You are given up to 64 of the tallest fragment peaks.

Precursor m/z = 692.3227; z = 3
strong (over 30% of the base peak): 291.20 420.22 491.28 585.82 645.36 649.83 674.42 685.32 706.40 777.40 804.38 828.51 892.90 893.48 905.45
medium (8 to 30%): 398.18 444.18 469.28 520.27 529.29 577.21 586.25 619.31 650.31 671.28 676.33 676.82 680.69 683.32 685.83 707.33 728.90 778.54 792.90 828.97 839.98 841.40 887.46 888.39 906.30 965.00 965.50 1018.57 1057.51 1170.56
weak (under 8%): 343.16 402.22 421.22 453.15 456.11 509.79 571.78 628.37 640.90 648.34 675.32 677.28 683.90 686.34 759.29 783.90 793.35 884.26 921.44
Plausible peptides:
- DRPAANSESELQASQAEGSK - very high, 99%
Chemical formula: C82H135N27O36
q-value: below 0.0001
Protein: CCHC-type domain-containing protein (AB1Y20_019083, A0AB34JQ20)
Organism: Prymnesium parvum
Assigned peaks: y3 291.20, y4-H2O 402.22, y4 420.22, y9++ 453.15, y5 491.28, y10++ 509.79, b10-H2O++ 520.27, b10++ 529.29, b11++ 585.82, y6 619.31, b12-H2O++ 640.90, b12++ 649.83, b13-H2O++ 676.33, b13++ 685.32, y7 706.40, y7 isotope 707.33, b14++ 728.90, y8-H2O 759.29, y8 777.40, y8 isotope 778.54, b15-H2O++ 783.90, b15++ 792.90, b16++ 828.51, b8 841.40, y9-H2O 887.46, y9-NH3 888.39, b17++ 892.90, y9 905.45, y9 isotope 906.30, b18++ 921.44, b19++ 965.00, y10 1018.57, b10 1057.51, b11 1170.56

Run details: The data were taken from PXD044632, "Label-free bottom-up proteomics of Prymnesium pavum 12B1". The biological material was derived from Prymnesium parvum. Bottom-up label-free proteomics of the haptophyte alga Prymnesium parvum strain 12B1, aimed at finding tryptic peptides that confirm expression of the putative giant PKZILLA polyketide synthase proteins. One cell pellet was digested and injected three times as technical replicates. Lyophilized cells lysed in urea/SDS buffer, sonicated, reduced (DTT), alkylated (IAA), trypsin digested; nanoLC C18 (150 mm) 183-min gradient, Orbitrap Fusion positive mode, data-dependent HCD with ion-trap MS2. Recorded for this sample: strain: 12B1; material: lyophilized cell pellet; extract: tryptic peptides (urea/SDS lysate). Peptides were produced with trypsin as the protease. Spectra from Orbitrap Fusion, fragmentation method CID. Fragments were measured at unit resolution, so match them within 0.5 m/z.